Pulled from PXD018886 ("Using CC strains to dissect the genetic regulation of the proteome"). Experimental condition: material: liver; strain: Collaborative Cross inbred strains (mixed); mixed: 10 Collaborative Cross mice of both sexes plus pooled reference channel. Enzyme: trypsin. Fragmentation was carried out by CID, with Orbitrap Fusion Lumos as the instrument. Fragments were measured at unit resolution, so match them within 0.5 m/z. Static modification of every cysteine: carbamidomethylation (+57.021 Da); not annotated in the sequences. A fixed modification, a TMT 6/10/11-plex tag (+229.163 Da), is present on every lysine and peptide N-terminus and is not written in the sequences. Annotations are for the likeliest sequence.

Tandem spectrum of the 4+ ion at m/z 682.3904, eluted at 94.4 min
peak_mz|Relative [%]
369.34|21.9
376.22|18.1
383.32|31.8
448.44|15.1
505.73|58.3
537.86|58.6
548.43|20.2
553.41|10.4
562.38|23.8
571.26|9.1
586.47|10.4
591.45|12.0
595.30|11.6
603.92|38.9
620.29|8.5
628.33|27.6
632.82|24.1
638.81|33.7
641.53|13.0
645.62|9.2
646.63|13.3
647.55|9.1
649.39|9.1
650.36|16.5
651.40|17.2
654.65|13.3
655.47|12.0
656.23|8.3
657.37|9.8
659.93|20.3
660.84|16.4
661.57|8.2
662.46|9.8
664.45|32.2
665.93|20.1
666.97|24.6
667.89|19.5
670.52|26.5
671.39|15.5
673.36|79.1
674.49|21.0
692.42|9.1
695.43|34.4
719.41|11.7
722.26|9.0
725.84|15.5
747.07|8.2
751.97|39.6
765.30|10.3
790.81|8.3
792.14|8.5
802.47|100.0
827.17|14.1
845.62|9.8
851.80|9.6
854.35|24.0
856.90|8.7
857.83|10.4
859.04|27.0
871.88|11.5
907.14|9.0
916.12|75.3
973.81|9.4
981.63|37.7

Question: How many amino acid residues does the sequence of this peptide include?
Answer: Residues: 21.

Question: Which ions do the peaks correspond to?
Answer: [(802.47, "y12^2"), (916.12, "y14^2"), (537.86, "y7^2"), (505.73, "b8^2"), (751.97, "y11^2"), (603.92, "b10-H2O^2"), (981.63, "y15^2"), (695.43, "y10^2"), (638.81, "y9^2"), (383.32, "b6^2 or b2-H2O"), (628.33, "b5"), (859.04, "y13^2"), (562.38, "b9^2"), (725.84, "b12^2"), (827.17, "b14^2"), (765.30, "b6"), (571.26, "b4")]

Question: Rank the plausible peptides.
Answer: NGGLGHMNITLLSDITKQISR - 99%

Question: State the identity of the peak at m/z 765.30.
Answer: Peak at m/z 765.30, assigned b6: the first 6 residues (NGGLGH), charge 1+.

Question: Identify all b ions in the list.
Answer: b4, b5, b6, b8, b9, b12 and b14.

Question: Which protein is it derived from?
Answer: Thioredoxin-dependent peroxide reductase, mitochondrial (Prdx3, P20108), residues 151 to 171 (other genes whose proteins hold it: 1).